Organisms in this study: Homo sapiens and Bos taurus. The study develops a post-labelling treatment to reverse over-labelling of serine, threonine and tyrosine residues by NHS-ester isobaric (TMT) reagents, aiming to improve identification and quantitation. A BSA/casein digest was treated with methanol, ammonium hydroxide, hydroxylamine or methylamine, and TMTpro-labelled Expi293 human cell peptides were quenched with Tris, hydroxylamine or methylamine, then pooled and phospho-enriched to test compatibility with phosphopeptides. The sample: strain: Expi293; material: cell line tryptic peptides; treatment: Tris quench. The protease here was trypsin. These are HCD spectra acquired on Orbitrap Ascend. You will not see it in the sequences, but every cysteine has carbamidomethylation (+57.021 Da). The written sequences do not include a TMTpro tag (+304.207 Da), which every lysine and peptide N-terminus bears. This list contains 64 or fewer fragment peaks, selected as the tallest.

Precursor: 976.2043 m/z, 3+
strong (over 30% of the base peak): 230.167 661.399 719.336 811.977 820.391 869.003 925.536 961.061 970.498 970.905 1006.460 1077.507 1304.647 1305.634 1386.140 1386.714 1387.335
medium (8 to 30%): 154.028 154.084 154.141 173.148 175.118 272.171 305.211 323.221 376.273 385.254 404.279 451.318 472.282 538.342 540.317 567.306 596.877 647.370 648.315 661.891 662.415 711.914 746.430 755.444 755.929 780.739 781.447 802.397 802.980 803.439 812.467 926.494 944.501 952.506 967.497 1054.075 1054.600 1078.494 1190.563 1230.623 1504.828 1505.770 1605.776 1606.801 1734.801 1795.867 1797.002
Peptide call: VNEKIETSINLAWTAGSNNTR, probability 90%
Mods: only the fixed ones
Elemental formula: C114[13C]14H210N32[15N]4O41
Monoisotopic mass: 2925.5805 Da
Precursor mass error: +3.6 ppm
Intensity explained: 42%
Residues the ladder does not order: N2-E3, K4-I5, G16-T20
What each peak is:
y10 1077.507
y9 1006.460
b12 2+ 961.061
y8 820.391
y12 1304.647
b10 2+ 869.003
b11 2+ 925.536
b6 2+ 661.399
y7 719.336
b9 2+ 811.977
y6 648.315
b1 404.279
b8 2+ 755.444
intact tag 305.211
y1 175.118
y15 1605.776
b5 2+ 596.877
b9-H2O 2+ 802.980
b7 2+ 711.914
b8-H2O 2+ 746.430
b3 647.370